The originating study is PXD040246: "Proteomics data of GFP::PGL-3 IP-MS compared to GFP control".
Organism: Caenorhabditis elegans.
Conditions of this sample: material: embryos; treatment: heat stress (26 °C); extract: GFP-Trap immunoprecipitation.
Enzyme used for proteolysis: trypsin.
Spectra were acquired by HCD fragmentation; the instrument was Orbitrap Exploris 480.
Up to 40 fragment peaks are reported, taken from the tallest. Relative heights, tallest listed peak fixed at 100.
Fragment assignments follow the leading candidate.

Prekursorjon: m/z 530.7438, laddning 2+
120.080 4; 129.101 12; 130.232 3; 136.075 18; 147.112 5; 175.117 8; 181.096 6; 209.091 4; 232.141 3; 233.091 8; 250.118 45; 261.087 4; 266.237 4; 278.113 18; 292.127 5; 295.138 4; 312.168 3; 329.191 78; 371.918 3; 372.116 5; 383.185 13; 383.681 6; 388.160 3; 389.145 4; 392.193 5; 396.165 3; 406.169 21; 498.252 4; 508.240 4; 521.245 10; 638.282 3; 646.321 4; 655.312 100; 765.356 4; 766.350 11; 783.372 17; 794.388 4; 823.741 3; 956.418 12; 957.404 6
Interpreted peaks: 175.117 -> y(1) +R | 232.141 -> y(2) +G | 329.191 -> y(3) +P | 655.312 -> y(6) +PND | 783.372 -> y(7) +Q | 392.193 -> y(7)^2 | 278.113 -> b(2) +NY | 406.169 -> b(3) +Q | 312.168 -> y(3)-NH3 | 638.282 -> y(6)-NH3 | 765.356 -> y(7)-H2O | 766.350 -> y(7)-NH3 | 383.185 -> y(7)-H2O^2 | 383.681 -> y(7)-NH3^2 | 261.087 -> b(2)-NH3 | 388.160 -> b(3)-H2O | 389.145 -> b(3)-NH3 | 250.118 -> a(2) | 292.127 -> int(YQ) | 136.075 -> immonium Y
Putative IDs:
- NYQPNDPGR	firm, 99%
Modifications: none; Error: -0.3 ppm; Protein: Dynamin (dyn-1, P39055); Taxon: Caenorhabditis elegans; Observed mass: 1059.473 Da; Residues the ladder does not order: N1-Y2, P4-D6